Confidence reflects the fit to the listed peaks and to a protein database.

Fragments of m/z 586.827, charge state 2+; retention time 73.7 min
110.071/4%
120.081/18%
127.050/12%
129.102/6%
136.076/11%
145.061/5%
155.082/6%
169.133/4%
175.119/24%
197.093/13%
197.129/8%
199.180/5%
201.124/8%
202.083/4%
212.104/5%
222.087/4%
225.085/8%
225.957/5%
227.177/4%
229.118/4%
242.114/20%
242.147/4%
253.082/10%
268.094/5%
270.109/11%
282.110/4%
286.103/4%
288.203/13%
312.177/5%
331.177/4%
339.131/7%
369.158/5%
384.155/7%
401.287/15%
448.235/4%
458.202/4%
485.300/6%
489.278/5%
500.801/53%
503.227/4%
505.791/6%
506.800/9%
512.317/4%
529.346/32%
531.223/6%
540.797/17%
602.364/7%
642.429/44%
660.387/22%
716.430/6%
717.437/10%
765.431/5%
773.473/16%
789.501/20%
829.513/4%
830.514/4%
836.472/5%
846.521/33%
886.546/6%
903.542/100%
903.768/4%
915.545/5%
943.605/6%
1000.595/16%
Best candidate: [+57.0215]-DPGGFLQLLR (likely) or D[+57.0215]PGGFLQLLR (unlikely)
Positional isomers that this scan does not fully resolve.
Protein's organism: Scophthalmus maximus
Fragment assignments, taking the likeliest candidate:
110.071/4% = ?
120.081/18% = immonium F
127.050/12% = ?
129.102/6% = ?
136.076/11% = ?
145.061/5% = a1
155.082/6% = PG internal
169.133/4% = ?
175.119/24% = y1
197.093/13% = ?
197.129/8% = ?
199.180/5% = LL-CO internal
201.124/8% = ?
202.083/4% = ?
212.104/5% = PGG internal
222.087/4% = ?
225.085/8% = ?
225.957/5% = ?
227.177/4% = LL internal
229.118/4% = ?
242.114/20% = a2
242.147/4% = ?
253.082/10% = ?
268.094/5% = ?
270.109/11% = b2
282.110/4% = ?
286.103/4% = ?
288.203/13% = y2
312.177/5% = ?
331.177/4% = ?
339.131/7% = ?
369.158/5% = ?
384.155/7% = b4
401.287/15% = y3
448.235/4% = ?
458.202/4% = ?
485.300/6% = ?
489.278/5% = ?
500.801/53% = y9^2
503.227/4% = a5
505.791/6% = ?
506.800/9% = ?
512.317/4% = y4-NH3
529.346/32% = y4
531.223/6% = b5
540.797/17% = ?
602.364/7% = ?
642.429/44% = y5
660.387/22% = ?
716.430/6% = ?
717.437/10% = ?
765.431/5% = ?
773.473/16% = ?
789.501/20% = y6
829.513/4% = ?
830.514/4% = ?
836.472/5% = ?
846.521/33% = y7
886.546/6% = ?
903.542/100% = y8
903.768/4% = ?
915.545/5% = ?
943.605/6% = ?
1000.595/16% = y9

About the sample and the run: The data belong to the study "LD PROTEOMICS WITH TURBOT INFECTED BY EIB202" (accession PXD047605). Organism(s): Scophthalmus maximus. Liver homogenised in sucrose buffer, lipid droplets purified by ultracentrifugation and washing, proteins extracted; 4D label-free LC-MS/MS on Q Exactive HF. Sample conditions: material: liver lipid droplets; time: 48 hours post-injection; treatment: PBS injection (control). Digest: trypsin. The spectra come from Q Exactive HF, and fragmentation was by HCD.